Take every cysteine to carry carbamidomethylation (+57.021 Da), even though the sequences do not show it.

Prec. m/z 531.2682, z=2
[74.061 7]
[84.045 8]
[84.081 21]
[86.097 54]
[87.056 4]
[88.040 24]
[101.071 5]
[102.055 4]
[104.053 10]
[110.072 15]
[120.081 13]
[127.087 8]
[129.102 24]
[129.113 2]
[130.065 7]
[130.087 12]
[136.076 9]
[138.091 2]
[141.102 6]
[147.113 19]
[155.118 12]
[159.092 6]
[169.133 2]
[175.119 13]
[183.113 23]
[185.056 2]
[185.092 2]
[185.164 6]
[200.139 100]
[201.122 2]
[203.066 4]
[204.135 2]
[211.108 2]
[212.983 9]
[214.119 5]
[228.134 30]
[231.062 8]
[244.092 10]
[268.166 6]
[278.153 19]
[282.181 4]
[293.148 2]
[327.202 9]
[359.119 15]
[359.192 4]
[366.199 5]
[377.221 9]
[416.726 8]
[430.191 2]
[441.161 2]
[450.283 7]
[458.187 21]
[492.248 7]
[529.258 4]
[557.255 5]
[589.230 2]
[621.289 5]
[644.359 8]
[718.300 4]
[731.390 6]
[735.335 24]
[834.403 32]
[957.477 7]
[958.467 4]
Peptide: NLVNEDVMK, probability 0.99
Mods: none
Chemical formula: C44H76N12O16S
Precursor mass error: -0.4 ppm
Explained intensity: 66%
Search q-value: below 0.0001
Protein: Glucose-6-phosphate isomerase (DPMN_173383, A0A9D4E2K9)
Neutral mass: 1060.522 Da
Ions assigned:
| m/z | ion |
|---|---|
| 84.045 | imm(E-H2O) |
| 84.081 | imm(K-NH3) |
| 86.097 | imm(L/I) |
| 87.056 | a1 |
| 88.040 | imm(D) |
| 102.055 | imm(E) |
| 104.053 | imm(M) |
| 129.102 | y1-H2O |
| 130.087 | y1-NH3 |
| 147.113 | y1 |
| 200.139 | a2 |
| 211.108 | b2-NH3 |
| 214.119 | int. VN |
| 228.134 | b2 |
| 244.092 | int. NE |
| 278.153 | y2 |
| 327.202 | b3 |
| 359.119 | int. NED |
| 377.221 | y3 |
| 458.187 | int. VNED |
| 492.248 | y4 |
| 621.289 | y5 |
| 735.335 | y6 |
| 834.403 | y7 |

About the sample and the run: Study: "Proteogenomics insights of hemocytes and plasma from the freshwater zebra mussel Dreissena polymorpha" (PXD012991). The material is from Dreissena polymorpha. The proteins were cleaved with trypsin. These spectra were measured on Q Exactive.